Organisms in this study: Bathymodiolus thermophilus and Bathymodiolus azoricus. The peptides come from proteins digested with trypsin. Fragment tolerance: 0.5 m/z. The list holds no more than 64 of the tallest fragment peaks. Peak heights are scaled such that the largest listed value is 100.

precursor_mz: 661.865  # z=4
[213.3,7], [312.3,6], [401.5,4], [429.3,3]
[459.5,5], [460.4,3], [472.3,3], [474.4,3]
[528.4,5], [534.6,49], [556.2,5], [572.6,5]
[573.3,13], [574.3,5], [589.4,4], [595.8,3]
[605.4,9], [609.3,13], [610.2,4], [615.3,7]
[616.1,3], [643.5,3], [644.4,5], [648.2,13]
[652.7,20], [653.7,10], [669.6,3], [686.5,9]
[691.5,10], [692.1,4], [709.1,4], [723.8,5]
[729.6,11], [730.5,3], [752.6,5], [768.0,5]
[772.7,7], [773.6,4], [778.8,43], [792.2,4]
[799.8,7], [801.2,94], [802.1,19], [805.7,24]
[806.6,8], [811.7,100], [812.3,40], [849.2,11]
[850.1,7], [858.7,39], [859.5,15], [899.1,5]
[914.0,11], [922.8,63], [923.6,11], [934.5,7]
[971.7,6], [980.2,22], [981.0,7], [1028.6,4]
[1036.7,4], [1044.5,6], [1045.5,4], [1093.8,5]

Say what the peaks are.
213.3 b2 | 312.3 b3 | 459.5 b4 | 534.6 y14 3+ | 573.3 b5 | 574.3 b5 isotope | 652.7 y11 2+ | 686.5 b6 | 691.5 y18 3+ | 709.1 y12 2+ | 729.6 y19 3+ or y6-NH3 | 752.6 y13 2+ | 778.8 y20 3+ | 801.2 y14 2+ | 805.7 y21-H2O 3+ | 811.7 y21 3+ | 849.2 b15 2+ or y22 3+ | 858.7 y15 2+ | 922.8 y16 2+ | 980.2 y17 2+ | 1036.7 y18 2+ | 1044.5 b9 | 1045.5 b9 isotope | 1093.8 y19 2+

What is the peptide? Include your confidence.
#1 VIVFNLDQDPSILLESDKETLKK [99%]